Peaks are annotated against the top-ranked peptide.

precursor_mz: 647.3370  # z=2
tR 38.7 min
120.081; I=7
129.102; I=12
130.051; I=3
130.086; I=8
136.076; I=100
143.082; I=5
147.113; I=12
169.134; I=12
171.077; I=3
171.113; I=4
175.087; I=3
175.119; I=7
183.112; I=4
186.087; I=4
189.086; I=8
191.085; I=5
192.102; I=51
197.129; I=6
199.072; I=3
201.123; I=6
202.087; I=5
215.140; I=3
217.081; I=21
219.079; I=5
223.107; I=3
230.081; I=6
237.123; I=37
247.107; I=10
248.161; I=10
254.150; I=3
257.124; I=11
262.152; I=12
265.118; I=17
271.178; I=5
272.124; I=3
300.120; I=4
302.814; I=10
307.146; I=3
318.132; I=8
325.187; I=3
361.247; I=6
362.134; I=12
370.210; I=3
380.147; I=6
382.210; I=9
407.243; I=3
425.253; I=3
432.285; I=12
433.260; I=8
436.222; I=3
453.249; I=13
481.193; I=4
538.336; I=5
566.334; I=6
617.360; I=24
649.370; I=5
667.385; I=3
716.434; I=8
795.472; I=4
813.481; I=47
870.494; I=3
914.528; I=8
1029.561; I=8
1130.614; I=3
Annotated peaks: 147.113 [y1 +K], 248.161 [y2 +T], 361.247 [y3 +L], 432.285 [y4 +A], 617.360 [y6 +GQ], 716.434 [y7 +V], 813.481 [y8 +P], 407.243 [y8 2+], 914.528 [y9 +T], 1029.561 [y10 +D], 1130.614 [y11 +T], 265.118 [b2 +YT], 380.147 [b3 +D], 481.193 [b4 +T], 129.102 [y1-H2O], 130.086 [y1-NH3], 795.472 [y8-H2O], 247.107 [b2-H2O], 362.134 [b3-H2O], 237.123 [a2], 169.134 [int. PV-CO], 186.087 [int. GQ], 189.086 [int. TD-CO], 197.129 [int. PV], 199.072 [int. TD-H2O], 215.140 [int. LT], 217.081 [int. TD], 254.150 [int. PVG], 257.124 [int. GQA], 300.120 [int. TDT-H2O], 318.132 [int. TDT], 370.210 [int. GQAL], 382.210 [int. PVGQ], 453.249 [int. PVGQA], 566.334 [int. PVGQAL], 136.076 [imm. Y]
Hits:
  YTDTPVGQALTK 0.99
Modifications: none
Chemical formula: C57H92N14O20
Calculated monoisotopic mass: 1292.6612 Da
Precursor mass error: -1.4 ppm
Matched intensity: 72%
Bond coverage: 10 of 11
Species: Proteus mirabilis

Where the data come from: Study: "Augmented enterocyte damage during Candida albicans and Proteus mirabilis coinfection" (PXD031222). Species in the dataset: Candida albicans and Proteus mirabilis HI4320. Sample details: strain: HI4320; medium: KBM cell culture medium; treatment: none (unconditioned medium); time: 5 h. Cleaved with trypsin. Data were collected on Q Exactive HF.